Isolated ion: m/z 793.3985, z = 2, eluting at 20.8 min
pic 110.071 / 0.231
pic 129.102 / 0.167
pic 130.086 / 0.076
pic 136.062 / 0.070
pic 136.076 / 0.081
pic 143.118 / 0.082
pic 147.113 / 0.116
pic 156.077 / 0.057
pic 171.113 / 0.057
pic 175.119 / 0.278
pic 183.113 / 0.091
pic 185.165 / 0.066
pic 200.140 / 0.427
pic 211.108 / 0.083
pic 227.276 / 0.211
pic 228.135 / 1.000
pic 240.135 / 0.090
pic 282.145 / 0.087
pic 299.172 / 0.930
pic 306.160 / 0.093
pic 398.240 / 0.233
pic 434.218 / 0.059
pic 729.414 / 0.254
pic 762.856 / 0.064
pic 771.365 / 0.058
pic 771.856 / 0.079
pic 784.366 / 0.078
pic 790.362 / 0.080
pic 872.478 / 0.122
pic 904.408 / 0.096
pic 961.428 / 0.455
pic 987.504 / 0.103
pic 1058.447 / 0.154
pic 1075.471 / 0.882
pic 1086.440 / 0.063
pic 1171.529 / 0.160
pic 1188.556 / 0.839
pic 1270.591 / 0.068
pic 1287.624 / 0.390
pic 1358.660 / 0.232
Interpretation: NLAVINGNNNQQMR [99%]
Theoretical neutral mass: 1584.7791 Da
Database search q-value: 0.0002
Stretches of unproven order: N1-L2, N9-Q11
Annotated peaks:
175.12	y1 +R
306.16	y2 +M
434.22	y3 +Q
790.36	y6 +NNQ
904.41	y7 +N
961.43	y8 +G
1075.47	y9 +N
1188.56	y10 +I
1287.62	y11 +V
1358.66	y12 +A
228.14	b2 +NL
299.17	b3 +A
398.24	b4 +V
1058.45	y9-NH3
1171.53	y10-NH3
1270.59	y11-NH3
211.11	b2-NH3
282.15	b3-NH3
200.14	a2
143.12	AV-CO internal
171.11	AV internal

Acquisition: Proteins were proteolysed with trypsin. MS/MS fragmentation: HCD.